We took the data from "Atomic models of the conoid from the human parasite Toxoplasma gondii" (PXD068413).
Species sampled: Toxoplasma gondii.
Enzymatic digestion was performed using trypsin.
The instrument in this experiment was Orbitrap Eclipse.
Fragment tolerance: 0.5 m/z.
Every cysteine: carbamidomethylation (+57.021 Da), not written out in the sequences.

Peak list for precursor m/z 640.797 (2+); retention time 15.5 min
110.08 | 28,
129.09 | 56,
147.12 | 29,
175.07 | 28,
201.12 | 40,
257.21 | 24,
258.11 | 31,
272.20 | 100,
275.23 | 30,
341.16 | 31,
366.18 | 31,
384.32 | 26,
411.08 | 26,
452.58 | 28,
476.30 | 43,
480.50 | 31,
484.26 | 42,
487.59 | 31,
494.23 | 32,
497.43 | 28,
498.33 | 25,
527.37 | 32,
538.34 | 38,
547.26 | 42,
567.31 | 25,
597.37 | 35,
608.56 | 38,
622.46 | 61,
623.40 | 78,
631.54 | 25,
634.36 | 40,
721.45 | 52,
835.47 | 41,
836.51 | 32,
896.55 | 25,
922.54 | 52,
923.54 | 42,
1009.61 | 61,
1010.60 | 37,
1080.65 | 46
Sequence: EAASSNSSFQPR (99%)
Mods: none | Chemical formula: C52H81N17O21 | Matched intensity: 39% | Backbone bonds with an ion: 8 of 11 | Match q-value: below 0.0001 | Protein: Peptide deformylase (TGME49_216700, S8ETE4) | Taxon: Toxoplasma gondii | Measured neutral mass: 1279.579 Da
Peak labels: 272.20 [y(2) or b(3)], 1009.61 [y(9)], 721.45 [y(6)], 922.54 [y(8)], 1080.65 [y(10)], 547.26 [y(4)], 835.47 [y(7)], 201.12 [b(2)], 634.36 [y(5)], 1010.60 [y(9) iso1], 341.16 [b(4)-H2O], 175.07 [y(1)], 567.31 [y(11)-H2O++]